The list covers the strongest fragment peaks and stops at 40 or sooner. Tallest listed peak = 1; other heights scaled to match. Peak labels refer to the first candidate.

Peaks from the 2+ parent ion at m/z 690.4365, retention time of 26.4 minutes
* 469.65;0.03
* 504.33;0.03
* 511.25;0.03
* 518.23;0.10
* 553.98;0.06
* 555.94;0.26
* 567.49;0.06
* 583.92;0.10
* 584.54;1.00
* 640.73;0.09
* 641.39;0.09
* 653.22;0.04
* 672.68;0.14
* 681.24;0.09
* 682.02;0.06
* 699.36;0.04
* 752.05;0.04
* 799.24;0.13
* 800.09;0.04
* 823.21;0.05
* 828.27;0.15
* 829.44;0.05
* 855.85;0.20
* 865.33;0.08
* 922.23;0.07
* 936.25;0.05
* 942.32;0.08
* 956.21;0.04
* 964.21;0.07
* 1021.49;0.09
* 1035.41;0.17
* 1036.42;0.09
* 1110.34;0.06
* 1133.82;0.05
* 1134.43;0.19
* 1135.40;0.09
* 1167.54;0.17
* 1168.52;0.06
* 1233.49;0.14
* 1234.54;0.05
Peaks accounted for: 699.36 = y7 | 828.27 = y8 +E | 1110.34 = y11 +PGK | 555.94 = y11^2 | 1167.54 = y12 +G | 584.54 = y12^2 | 640.73 = y13^2 +I | 865.33 = b9 | 1035.41 = b11 +VA | 518.23 = b11^2 | 1134.43 = b12 +V | 1233.49 = b13 +V | 469.65 = y9-H2O^2 | 653.22 = a7 | 829.44 = y8 iso1 | 1036.42 = b11 iso1 | 1135.40 = b12 iso1 | 1168.52 = y12 iso1 | 1234.54 = b13 iso1
Plausible peptides:
#1 VIGPGKEAIVAVVK | 0.99
Mods: none | Elemental formula: C64H114N16O17 | Error: +2.7 ppm | Share of listed intensity explained: 64% | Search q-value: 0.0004 | Species: Trichococcus patagoniensis | Order not fixed by the main ion series: P4-K6, A8-I9, V10-A11

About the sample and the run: The sample is from Trichococcus patagoniensis. Recorded for this sample: strain: DSM 18806T; material: cells; treatment: growth at 30 °C; extract: French press lysate, in-gel tryptic digest; fraction: gel slice c. Proteins were cut into peptides with trypsin. How were the spectra acquired? On LTQ Orbitrap, using CID. The fragment scans are low resolution (about ±0.5 m/z).